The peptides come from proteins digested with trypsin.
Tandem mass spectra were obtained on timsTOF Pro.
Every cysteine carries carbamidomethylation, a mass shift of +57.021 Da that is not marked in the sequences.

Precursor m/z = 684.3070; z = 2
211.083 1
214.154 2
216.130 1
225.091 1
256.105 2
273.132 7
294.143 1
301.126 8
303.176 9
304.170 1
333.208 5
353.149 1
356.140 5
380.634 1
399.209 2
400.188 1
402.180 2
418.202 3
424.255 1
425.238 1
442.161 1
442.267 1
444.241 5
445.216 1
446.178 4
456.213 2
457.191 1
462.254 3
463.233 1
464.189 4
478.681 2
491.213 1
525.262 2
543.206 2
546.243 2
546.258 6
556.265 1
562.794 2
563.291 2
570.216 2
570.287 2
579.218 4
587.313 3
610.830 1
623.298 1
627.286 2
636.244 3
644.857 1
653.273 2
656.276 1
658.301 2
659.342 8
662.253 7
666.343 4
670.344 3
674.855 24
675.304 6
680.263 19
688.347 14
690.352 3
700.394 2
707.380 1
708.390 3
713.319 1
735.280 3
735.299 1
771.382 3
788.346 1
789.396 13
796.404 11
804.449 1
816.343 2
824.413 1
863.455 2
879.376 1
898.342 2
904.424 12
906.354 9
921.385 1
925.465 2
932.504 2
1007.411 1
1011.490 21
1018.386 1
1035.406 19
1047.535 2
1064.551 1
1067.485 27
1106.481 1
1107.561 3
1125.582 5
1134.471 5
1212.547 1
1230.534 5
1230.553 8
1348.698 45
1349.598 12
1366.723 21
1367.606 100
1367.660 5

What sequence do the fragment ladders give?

The precursor sits at m/z 684.3070 with charge 2+, so the neutral mass is 1366.599 Da.

y-ion ladder, read starting at the C-terminus, from H2O plus a proton (19.018):
y(n) 333.208: +314.190 = a gap that fits K + W (order open)
y(n) 462.254: +129.046 = E
y(n) 688.347: +226.093 = a gap that fits E + P (order open)
y(n) 789.396: +101.049 = T
y(n) 904.424: +115.028 = D
y(n) 1067.485: +163.061 = Y
y(n) 1230.553: +163.068 = Y
Step from the final y ion to the whole peptide (MH+): 137.05 = H

The b ions, taken from the N-terminus, build up from a proton (1.007):
b2 301.126: +300.119 = a gap that fits H + Y, or N + W (order open)
b3 464.189: +163.063 = Y
b4 579.218: +115.029 = D
b5 680.263: +101.045 = T
b7 906.354: +226.091 = a gap that fits E + P (order open)
b8 1035.406: +129.052 = E
b9 1134.471: +99.065 = V
MH+ minus water minus the last b ion: 215.13 = a gap that fits K + S (order open)

Result: HYYDT[226.091]EV[215.13], incomplete where a mass is shown.

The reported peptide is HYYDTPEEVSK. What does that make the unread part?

226.091 = PE (calculated 226.095)
215.13 = SK (calculated 215.127)
The peptide's calculated mass is 1366.604 Da.

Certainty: 99%
Identified fragments: 216.130 y2-H2O, 273.132 a2, 301.126 b2, 333.208 y3, 442.161 int. YYD, 444.241 y4-H2O, 446.178 b3-H2O, 457.191 int. TPEE, 462.254 y4, 464.189 b3, 543.206 int. YYDT, 579.218 b4, 662.253 b5-H2O, 670.344 y6-H2O, 675.304 p-H2O^2+, 680.263 b5, 688.347 y6, 771.382 y7-H2O, 789.396 y7, 904.424 y8, 906.354 b7, 1007.411 a8, 1035.406 b8, 1067.485 y9, 1106.481 a9, 1134.471 b9, 1212.547 y10-H2O, 1230.553 y10, 1367.606 p